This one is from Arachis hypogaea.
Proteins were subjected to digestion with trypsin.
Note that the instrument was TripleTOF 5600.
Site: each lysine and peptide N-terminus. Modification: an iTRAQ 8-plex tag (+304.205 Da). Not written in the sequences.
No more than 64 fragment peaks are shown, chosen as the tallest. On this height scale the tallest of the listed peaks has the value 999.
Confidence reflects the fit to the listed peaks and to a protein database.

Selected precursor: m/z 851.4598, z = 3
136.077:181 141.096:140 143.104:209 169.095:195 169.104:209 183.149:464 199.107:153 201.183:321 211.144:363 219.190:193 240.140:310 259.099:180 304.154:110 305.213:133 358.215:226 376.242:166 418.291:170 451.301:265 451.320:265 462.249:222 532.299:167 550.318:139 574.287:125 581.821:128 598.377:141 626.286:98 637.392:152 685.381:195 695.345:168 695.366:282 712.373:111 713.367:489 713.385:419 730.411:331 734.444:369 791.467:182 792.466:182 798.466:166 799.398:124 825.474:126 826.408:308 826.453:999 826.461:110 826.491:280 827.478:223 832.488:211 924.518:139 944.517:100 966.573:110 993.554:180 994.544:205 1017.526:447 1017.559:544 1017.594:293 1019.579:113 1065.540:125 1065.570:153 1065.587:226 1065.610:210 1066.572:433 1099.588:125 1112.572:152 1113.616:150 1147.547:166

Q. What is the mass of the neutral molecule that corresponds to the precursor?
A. A neutral mass of 2551.358 Da follows from (m/z − 1.00728) × 3.

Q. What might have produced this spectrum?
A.
1. ASSYIPAAPIFLPEGPWK 99%

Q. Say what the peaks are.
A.
mz,ion
451.320,y1+
637.392,y2+
734.444,y3+
791.467,y4+
1017.559,y6+
550.318,b3+
713.385,b4+
826.461,b5+
994.544,b7+
1065.587,b8+
1113.616,y7-NH3+
993.554,y15-NH3++
532.299,b3-H2O+
695.366,b4-H2O+
685.381,a4+
798.466,a5+
136.077,imm. Y
305.213,cleaved tag
792.466,y4+ iso1

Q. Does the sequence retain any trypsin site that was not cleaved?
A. No missed sites.